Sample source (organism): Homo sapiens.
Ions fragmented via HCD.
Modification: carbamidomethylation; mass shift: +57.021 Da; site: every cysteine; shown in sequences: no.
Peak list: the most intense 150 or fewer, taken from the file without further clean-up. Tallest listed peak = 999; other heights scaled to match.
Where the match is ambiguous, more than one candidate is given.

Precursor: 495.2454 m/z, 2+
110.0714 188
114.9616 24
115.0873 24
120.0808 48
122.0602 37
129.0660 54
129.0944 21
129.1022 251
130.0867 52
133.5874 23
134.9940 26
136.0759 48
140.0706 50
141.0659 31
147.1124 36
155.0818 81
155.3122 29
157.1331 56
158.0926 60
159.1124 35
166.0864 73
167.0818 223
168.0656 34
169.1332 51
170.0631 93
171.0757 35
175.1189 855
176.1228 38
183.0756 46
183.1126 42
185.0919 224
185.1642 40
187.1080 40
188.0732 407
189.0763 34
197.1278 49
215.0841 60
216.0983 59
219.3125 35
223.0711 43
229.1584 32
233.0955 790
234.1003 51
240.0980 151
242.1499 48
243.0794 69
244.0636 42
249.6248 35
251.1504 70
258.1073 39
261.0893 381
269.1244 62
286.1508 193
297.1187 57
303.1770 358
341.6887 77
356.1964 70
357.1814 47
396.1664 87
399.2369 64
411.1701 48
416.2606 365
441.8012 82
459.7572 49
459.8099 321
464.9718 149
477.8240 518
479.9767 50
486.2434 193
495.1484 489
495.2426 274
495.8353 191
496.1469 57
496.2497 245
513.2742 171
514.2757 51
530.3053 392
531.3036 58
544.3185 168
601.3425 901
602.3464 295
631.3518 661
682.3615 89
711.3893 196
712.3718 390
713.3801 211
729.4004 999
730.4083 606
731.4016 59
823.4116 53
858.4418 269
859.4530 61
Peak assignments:
ion	m/z
y1-NH3	158.0926
y1	175.1189
y1 M+1	176.1228
a2	233.0955
a2 M+1	234.1003
internal EQ-H2O	240.0980
internal LQ	242.1499
b2-H2O	243.0794
internal EQ	258.1073
b2	261.0893
y2-NH3	286.1508
y2	303.1770
y3-NH3	399.2369
y3	416.2606
precursor-H2O^2	486.2434
precursor^2	495.2426
y4-NH3	513.2742
y4-NH3 M+1	514.2757
y4	530.3053
y4 M+1	531.3036
y5	601.3425
y5 M+1	602.3464
y6-NH3	712.3718
y6-NH3 M+1	713.3801
y6	729.4004
y6 M+1	730.4083
y7	858.4418
y7 M+1	859.4530
Plausible peptides:
  MEQANLQR (0.99)
PTMs: none
Elemental formula: C39H68N14O14S
Theoretical neutral mass: 988.4760 Da
Matched intensity: 55%
Source protein: Heat shock 70 kDa protein 4L (HSPA4L, O95757)
Residues: 325-332
Taxon: Homo sapiens
Order not shown by the fragments: none